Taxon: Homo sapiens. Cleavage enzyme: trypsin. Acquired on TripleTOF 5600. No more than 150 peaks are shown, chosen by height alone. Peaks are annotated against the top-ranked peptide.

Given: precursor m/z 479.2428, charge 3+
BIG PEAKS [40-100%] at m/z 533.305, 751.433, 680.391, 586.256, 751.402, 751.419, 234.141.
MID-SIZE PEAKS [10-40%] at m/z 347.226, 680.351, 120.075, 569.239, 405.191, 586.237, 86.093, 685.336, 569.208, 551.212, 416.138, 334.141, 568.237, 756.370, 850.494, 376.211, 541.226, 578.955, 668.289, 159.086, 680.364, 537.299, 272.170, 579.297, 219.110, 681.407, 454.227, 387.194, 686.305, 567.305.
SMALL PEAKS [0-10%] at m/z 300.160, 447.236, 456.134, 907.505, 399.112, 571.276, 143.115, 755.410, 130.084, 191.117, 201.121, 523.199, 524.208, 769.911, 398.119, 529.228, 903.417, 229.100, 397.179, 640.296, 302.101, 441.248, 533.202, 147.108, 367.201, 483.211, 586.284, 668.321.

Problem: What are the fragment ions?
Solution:
imm(L/I): 86.093
y1-NH3: 130.084
y2: 234.141
y3: 347.226
y6-H2O 2+: 367.201
y6 2+: 376.211
b4-NH3: 399.112
AFW internal: 405.191
b4: 416.138
FWI internal: 447.236
b5: 529.228
y4: 533.305
b6-H2O: 568.237
b6: 586.256
b7-NH3: 668.289
y5: 680.364
y6: 751.419
y7: 850.494
b9: 903.417
y8: 907.505

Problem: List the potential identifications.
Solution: NGEDLGVAFWISK
Confidence: 99%

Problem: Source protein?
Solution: Heterogeneous nuclear ribonucleoprotein U-like protein 2 (HNRNPUL2, Q1KMD3), residues 379 to 391.

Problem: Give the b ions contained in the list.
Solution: b4, b5, b6 and b9.

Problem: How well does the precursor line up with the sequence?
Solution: Error in ppm: -5.4 (calculated m/z 479.2454).

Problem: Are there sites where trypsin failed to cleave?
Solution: No site was missed.